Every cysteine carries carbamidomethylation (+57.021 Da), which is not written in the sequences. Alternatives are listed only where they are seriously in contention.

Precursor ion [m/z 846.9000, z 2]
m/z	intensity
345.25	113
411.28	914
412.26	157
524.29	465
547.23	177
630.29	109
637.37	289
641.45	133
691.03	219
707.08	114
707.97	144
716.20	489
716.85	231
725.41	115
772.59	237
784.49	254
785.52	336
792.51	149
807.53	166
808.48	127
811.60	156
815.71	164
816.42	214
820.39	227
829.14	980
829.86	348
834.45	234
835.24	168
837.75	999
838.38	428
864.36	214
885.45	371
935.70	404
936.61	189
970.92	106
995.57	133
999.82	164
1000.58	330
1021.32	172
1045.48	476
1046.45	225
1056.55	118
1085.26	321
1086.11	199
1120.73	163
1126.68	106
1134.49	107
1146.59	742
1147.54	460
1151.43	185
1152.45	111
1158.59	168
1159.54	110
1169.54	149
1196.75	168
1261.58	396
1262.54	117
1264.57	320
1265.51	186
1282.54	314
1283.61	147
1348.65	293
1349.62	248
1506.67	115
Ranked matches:
#1 WGTSDTCTFLIYTK (high)
Formula: C77H113N17O24S
Monoisotopic mass: 1691.7865 Da
Precursor mass error: -0.6 ppm
Backbone bonds with an ion: 11 of 13
Measured neutral mass: 1691.785 Da
Order not fixed by the main ion series: Y12-K14
Assigned peaks: 345.25: b3, 411.28: y3, 412.26: y3+i, 524.29: y4, 547.23: b5, 630.29: b6-H2O, 637.37: y5, 725.41: y12^2, 784.49: y6, 837.75: precursor-H2O^2, 885.45: y7, 1045.48: y8, 1046.45: y8+i, 1146.59: y9, 1147.54: y9+i, 1151.43: b10-H2O, 1152.45: b10-H2O+i, 1169.54: b10, 1261.58: y10, 1262.54: y10+i, 1264.57: b11-H2O, 1265.51: b11-H2O+i, 1282.54: b11, 1283.61: b11+i, 1348.65: y11, 1349.62: y11+i, 1506.67: y13

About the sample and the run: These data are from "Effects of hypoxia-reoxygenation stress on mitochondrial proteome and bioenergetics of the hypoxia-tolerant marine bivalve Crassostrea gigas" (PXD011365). Sample organism: Magallana gigas. Gill mitochondria isolated; total proteins separated by 1D PAGE and in-gel trypsin digested (LTQ Orbitrap Classic), or phosphoproteins enriched with Pro-Q Diamond, short 1D PAGE cleanup, in-gel digestion, StageTips; C18 nanoLC, data-dependent CID MS/MS on LTQ Orbitrap Velos. The sample: material: gill mitochondria; extract: phosphoprotein-enriched mitochondrial proteins. Proteolysis was carried out with trypsin. Fragment m/z values are accurate only to about 0.5.